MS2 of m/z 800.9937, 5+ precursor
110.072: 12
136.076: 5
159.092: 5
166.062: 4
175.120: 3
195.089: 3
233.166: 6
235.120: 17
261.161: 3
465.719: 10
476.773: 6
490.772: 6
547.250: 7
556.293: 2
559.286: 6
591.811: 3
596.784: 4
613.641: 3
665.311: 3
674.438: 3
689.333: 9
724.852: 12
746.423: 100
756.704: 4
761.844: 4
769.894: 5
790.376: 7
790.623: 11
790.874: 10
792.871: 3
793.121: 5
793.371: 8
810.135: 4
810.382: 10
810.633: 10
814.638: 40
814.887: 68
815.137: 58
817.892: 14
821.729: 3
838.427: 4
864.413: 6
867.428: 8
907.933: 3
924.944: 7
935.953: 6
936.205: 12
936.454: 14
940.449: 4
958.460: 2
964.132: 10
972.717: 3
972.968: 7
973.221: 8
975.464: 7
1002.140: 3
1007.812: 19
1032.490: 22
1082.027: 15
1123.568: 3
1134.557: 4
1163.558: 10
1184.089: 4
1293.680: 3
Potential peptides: {"IFLTRDPHMAIDGAHYVNTDVWASMGQEEEQKRR": "99%"}
Modified residues: none
Calculated monoisotopic mass: 3999.9108 Da
Bond coverage: 17 of 33
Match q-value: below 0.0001
Organism: Nitratidesulfovibrio vulgaris
Measured neutral mass: 3999.932 Da
Residues whose order the peaks leave open: I1-F2, L3-D6, P7-H8, I11-D12, G13-A14, S24-R33
Fragment assignments:
175.120,y1
689.333,y11^2
724.852,y12^2
817.892,y13^2
867.428,y14^2
924.944,y15^2
975.464,y16^2
1032.490,y17^2
1082.027,y18^2
1163.558,y19^2
821.729,y20^3
864.413,y22^3
940.449,y24^3
964.132,y25^3
1007.812,y26^3
261.161,b2
746.423,b6
490.772,b8^2
556.293,b9^2
591.811,b10^2
769.894,b14^2
838.427,b15^2
559.286,b15^3
613.641,b16^3
1134.557,b20^2
756.704,b20^3
1184.089,b21^2
233.166,a2
235.120,int. PH
665.311,int. PHMAID
110.072,imm(H)
136.076,imm(Y)
159.092,imm(W)

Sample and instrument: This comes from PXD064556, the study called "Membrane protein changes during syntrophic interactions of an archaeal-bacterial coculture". Species in the dataset: Nitratidesulfovibrio vulgaris str. Hildenborough and Methanococcus maripaludis S2. Recorded for this sample: material: whole cells; medium: CCMA medium, anaerobic, 37 °C; time: stationary phase. Proteolysis was carried out with trypsin. Fragmentation by HCD; spectra measured on Orbitrap Exploris 480.